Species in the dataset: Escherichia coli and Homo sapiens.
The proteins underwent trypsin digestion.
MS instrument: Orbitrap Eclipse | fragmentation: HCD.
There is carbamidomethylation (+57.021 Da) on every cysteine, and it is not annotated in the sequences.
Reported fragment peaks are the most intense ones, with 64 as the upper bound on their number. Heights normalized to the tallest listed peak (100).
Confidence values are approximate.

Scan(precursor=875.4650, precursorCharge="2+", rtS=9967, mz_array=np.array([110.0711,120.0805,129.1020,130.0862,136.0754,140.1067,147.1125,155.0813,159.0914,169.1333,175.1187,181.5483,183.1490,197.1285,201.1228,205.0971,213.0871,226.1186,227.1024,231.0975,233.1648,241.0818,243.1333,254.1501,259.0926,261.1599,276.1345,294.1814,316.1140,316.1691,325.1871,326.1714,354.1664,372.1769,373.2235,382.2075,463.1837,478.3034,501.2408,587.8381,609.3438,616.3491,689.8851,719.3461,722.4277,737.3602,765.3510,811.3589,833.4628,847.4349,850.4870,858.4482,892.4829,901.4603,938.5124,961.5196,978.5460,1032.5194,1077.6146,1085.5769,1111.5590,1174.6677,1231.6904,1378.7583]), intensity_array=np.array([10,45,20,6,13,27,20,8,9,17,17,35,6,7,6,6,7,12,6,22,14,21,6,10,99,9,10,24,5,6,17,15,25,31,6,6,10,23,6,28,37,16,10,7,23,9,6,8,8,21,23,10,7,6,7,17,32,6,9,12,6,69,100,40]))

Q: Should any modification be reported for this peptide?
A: Yes, record propionylation on K12.

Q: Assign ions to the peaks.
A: F immonium = 120.0805 | y1-H2O = 129.1020 | y1-NH3 = 130.0862 | y1 = 147.1125 | int(GP) = 155.0813 | int(PV-CO) = 169.1333 | int(PV) = 197.1285 | int(FG) = 205.0971 | a2 = 231.0975 | int(IF-CO) = 233.1648 | b2-H2O = 241.0818 | int(EI) = 243.1333 | int(GPV) = 254.1501 | b2 = 259.0926 | int(IF) = 261.1599 | y2 = 294.1814 | int(MK[Propionyl]) = 316.1691 | int(PVQ) = 325.1871 | b3-H2O = 354.1664 | b3 = 372.1769 | int(GPVQ) = 382.2075 | y3 = 478.3034 | b4-H2O = 501.2408 | y9++ = 587.8381 | y4 = 609.3438 | y10++ = 616.3491 | y11++ = 689.8851 | y5 = 722.4277 | y6-NH3 = 833.4628 | y6 = 850.4870 | y7-NH3 = 961.5196 | y7 = 978.5460 | y8 = 1077.6146 | y9 = 1174.6677 | y10 = 1231.6904 | y11 = 1378.7583

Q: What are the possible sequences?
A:
#1 EEIFGPVQQIMK[Propionyl]FK | 0.90

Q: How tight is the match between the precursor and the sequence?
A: m/z (calc) = 875.4658; error = -1.0 ppm.

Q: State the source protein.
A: Aldehyde dehydrogenase 1A1 (ALDH1A1, P00352, Homo sapiens), residues 399 to 412.

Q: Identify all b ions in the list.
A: b2 and b3.